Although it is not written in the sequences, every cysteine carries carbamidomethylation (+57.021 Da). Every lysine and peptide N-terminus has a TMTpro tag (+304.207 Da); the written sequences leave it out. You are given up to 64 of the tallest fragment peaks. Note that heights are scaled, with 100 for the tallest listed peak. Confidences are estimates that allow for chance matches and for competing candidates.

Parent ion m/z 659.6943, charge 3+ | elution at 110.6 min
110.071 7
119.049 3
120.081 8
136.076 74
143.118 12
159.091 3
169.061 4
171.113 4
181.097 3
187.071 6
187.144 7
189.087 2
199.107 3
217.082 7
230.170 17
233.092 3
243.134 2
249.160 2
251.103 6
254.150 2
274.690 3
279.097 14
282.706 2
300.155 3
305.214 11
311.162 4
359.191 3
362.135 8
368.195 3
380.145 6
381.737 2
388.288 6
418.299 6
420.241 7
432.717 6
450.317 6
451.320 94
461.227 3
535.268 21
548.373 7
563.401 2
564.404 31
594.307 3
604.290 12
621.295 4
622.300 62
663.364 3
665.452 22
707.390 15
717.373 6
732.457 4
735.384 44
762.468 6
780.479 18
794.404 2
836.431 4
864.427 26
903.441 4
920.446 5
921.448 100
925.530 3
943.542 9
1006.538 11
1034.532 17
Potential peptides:
1) DDSIEGIYDTLK [0.99]
Mods: only the fixed ones
Calculated mass: 1976.0599 Da
Precursor error: +0.6 ppm
Intensity explained: 85%
Cleavages seen: 11 of 11
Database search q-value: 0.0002
Source protein: Ribonucleoside-diphosphate reductase large subunit (RRM1, P23921)
Taxon: Homo sapiens
Observed mass: 1976.061 Da
Interpreted peaks: [(136.076, "imm Y"), (143.118, "int. GI-CO"), (169.061, "int. EG-H2O"), (171.113, "int. GI"), (187.071, "int. EG"), (189.087, "int. DT-CO"), (217.082, "int. DT"), (243.134, "int. IE"), (251.103, "int. YD-CO"), (279.097, "int. YD"), (282.706, "y2 2+"), (300.155, "int. IEG"), (305.214, "intact tag"), (362.135, "int. YDT-H2O"), (380.145, "int. YDT"), (381.737, "y4-H2O 2+"), (420.241, "b1"), (451.320, "y1"), (535.268, "b2"), (564.404, "y2"), (594.307, "a3"), (604.290, "b3-H2O"), (622.300, "b3"), (665.452, "y3"), (707.390, "a4"), (717.373, "b4-H2O"), (735.384, "b4"), (762.468, "y4-H2O"), (780.479, "y4"), (836.431, "a5"), (864.427, "b5"), (903.441, "b6-H2O"), (921.448, "b6"), (925.530, "y5-H2O"), (943.542, "y5"), (1006.538, "a7"), (1034.532, "b7")]

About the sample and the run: Sample from Homo sapiens. For digestion, trypsin was used. MS2 spectra: HCD, acquired on Orbitrap Exploris 480.